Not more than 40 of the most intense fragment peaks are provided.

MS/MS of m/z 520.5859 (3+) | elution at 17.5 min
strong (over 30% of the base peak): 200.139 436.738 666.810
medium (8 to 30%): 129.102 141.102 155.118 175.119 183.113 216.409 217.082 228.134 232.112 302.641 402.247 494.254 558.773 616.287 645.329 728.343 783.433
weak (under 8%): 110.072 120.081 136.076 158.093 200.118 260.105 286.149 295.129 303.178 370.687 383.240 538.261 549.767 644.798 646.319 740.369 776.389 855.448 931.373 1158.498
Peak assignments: 175.119 y1 +R, 303.178 y2 +Q, 402.247 y3 +V, 645.329 y5 +NE, 436.738 y7 2+ +AR, 494.254 y8 2+ +D, 558.773 y9 2+ +E, 616.287 y10 2+ +D, 666.810 y11 2+ +T, 228.134 b2 +NI, 1158.498 b10, 158.093 y1-NH3, 286.149 y2-NH3, 855.448 y7-NH3, 549.767 y9-H2O 2+, 200.139 a2, 217.082 TD internal
Proposed sequence: NITDEDARNEVQR (99%)
Elemental formula: C61H102N22O26
Theoretical neutral mass: 1558.7336 Da
Matched intensity: 65%
Bond coverage: 9 of 12
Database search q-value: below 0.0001
Observed mass: 1558.736 Da

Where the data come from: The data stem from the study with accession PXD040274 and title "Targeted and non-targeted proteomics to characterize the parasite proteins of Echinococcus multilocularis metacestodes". Sample species: Echinococcus multilocularis. The sample: material: metacestode vesicle tissue; method: nanoLC C18, Q Exactive, data-dependent label-free. Enzyme: trypsin. The fragmentation method was HCD.